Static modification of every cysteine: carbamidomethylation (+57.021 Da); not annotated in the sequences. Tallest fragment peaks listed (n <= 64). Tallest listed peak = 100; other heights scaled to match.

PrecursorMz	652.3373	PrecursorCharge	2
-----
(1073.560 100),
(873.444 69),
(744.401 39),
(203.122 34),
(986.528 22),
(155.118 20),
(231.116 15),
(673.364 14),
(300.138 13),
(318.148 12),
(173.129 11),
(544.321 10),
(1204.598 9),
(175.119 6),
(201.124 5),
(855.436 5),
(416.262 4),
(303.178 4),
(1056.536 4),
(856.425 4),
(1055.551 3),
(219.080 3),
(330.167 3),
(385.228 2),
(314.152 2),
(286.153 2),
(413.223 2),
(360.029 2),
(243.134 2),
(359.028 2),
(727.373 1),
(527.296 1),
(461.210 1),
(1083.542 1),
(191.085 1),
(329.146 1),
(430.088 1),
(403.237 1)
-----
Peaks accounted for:
- y1, 175.119
- y2, 303.178
- y3, 416.262
- y4, 544.321
- y5, 673.364
- y6, 744.401
- y7, 873.444
- y8, 986.528
- y9, 1073.560
- y10, 1204.598
- b2, 231.116
- b3, 318.148
- y2-17, 286.153
- y4-17, 527.296
- y6-17, 727.373
- y7-18, 855.436
- y7-17, 856.425
- y9-18, 1055.551
- y9-17, 1056.536
- b3-18, 300.138
- b4-18, 413.223
- a2, 203.122
- internal SI-28, 173.129
- internal MS-28, 191.085
- internal SI, 201.124
- internal MS, 219.080
- internal IE, 243.134
- internal AEQ, 329.146
- internal SIE, 330.167
- internal MSIE, 461.210
Match: VMSIEAEQLQR
Posterior probability: 99%
Theoretical neutral mass: 1302.6602 Da | Intensity explained: 93% | Bonds covered: 10 of 10 | Observed mass: 1302.660 Da

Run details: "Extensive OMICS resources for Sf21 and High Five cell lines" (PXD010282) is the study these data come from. The study covers Spodoptera frugiperda and Trichoplusia ni. Conditions of this sample: strain: High Five; material: cells; extract: tryptic peptides, high pH reversed-phase prefractionated; method: MaxQuant Andromeda peak list, HCD FTMS. The protease used was trypsin. Fragment m/z values are singly charged equivalents where a charge could be assigned, and as recorded otherwise.